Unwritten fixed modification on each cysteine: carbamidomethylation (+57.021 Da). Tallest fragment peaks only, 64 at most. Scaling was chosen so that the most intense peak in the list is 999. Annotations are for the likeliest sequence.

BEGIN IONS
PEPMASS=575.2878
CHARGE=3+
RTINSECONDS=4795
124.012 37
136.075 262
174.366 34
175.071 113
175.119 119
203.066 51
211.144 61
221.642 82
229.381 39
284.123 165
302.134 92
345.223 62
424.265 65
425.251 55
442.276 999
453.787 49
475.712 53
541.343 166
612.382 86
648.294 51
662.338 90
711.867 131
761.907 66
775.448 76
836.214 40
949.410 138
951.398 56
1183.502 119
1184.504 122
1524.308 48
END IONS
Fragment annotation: 175.119 = y1 +R | 345.223 = y3 +LG | 442.276 = y4 +P | 221.642 = y4++ | 541.343 = y5 +V | 612.382 = y6 +A | 775.448 = y7 +Y | 662.338 = y13++ | 711.867 = y14++ +V | 203.066 = b2 +DS | 302.134 = b3 +V | 949.410 = b10 | 424.265 = y4-H2O | 425.251 = y4-NH3 | 284.123 = b3-H2O | 175.071 = a2 | 211.144 = int(PL) | 136.075 = immonium Y
Proposed peptide: DSVVLSGGPDYAVPLGR plus a sodium ion in place of a proton (+21.982 Da), site not determined - 0.90

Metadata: Species in the dataset: Physcomitrium patens and Arabidopsis thaliana. The digesting enzyme was trypsin. The instrument was Q Exactive.